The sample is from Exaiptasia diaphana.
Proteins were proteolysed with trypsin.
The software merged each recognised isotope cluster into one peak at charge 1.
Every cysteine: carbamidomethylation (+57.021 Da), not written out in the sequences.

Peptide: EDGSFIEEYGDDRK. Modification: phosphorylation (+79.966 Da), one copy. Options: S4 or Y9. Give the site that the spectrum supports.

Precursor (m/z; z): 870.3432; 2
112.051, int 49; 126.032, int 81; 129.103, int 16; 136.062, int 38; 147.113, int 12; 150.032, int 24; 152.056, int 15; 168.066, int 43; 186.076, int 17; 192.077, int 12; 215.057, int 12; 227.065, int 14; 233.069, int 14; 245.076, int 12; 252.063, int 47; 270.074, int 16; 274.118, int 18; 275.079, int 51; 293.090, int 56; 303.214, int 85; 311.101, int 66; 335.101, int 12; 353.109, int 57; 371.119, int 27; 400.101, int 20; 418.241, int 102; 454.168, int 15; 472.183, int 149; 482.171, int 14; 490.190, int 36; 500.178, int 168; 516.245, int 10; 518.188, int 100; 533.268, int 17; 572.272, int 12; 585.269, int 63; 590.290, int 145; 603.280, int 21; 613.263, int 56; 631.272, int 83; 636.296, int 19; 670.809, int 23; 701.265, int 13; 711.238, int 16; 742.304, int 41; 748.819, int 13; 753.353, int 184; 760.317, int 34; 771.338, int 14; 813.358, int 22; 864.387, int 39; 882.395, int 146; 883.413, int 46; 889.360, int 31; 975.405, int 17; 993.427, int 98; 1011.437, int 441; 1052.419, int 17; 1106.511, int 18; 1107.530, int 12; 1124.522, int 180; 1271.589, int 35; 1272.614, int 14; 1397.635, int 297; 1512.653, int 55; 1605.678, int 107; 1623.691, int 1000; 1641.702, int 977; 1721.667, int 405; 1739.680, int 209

ion(s): y6 at 753.353, y8 at 1011.437 and y9 at 1124.522 | fits: S4 | does not fit: Y9. The modification resides on S4; written in full, EDGS(ph)FIEEYGDDRK.

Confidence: confident, 99%
Labelled peaks: {"129.103": "y1-H2O", "147.113": "y1", "227.065": "b2-H2O", "245.076": "b2", "303.214": "y2", "371.119": "b4-H3PO4", "418.241": "y3", "516.245": "y4-NH3", "518.188": "b5-H3PO4", "533.268": "y4", "590.290": "y5", "631.272": "b6-H3PO4", "636.296": "y10(2+)", "670.809": "y11-H3PO4(2+)", "711.238": "b6-H2O", "753.353": "y6", "760.317": "b7-H3PO4", "864.387": "y7-H2O", "882.395": "y7", "889.360": "b8-H3PO4", "993.427": "y8-H2O", "1011.437": "y8", "1052.419": "b9-H3PO4", "1106.511": "y9-H2O", "1124.522": "y9", "1271.589": "y10", "1397.635": "y12-H3PO4", "1512.653": "y13-H3PO4", "1739.680": "precursor"}